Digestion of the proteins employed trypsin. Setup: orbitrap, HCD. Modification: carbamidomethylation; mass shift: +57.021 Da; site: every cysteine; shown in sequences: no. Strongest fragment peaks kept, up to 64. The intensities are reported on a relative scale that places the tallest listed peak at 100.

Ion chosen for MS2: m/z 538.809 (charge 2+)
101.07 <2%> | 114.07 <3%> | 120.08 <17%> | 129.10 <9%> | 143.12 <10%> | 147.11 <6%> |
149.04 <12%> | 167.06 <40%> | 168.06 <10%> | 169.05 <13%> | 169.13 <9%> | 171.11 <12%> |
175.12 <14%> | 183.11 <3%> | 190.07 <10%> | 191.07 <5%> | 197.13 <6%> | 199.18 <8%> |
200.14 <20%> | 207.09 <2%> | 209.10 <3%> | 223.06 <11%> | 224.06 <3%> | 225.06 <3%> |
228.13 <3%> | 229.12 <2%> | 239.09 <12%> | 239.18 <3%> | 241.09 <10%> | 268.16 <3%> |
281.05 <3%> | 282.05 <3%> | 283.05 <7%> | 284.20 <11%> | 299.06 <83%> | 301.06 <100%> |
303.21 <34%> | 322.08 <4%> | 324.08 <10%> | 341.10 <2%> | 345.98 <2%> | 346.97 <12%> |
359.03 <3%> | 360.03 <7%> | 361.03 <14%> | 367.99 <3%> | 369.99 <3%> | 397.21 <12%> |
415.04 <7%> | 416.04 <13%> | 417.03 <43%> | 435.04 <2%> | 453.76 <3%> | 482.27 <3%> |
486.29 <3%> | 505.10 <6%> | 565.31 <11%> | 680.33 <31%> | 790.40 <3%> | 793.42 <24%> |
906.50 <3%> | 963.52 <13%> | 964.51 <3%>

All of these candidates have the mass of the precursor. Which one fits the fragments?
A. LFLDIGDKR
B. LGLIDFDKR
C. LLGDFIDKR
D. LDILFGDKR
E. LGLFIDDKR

B

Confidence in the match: 99%
Assignments:
  303.21 y2
  680.33 y5
  793.42 y6
  120.08 immonium F
  175.12 y1
  963.52 y8
  397.21 y6^2+
  171.11 b2
  565.31 y4
  284.20 b3
  143.12 a2
  453.76 y7^2+
  482.27 y8^2+
  906.50 y7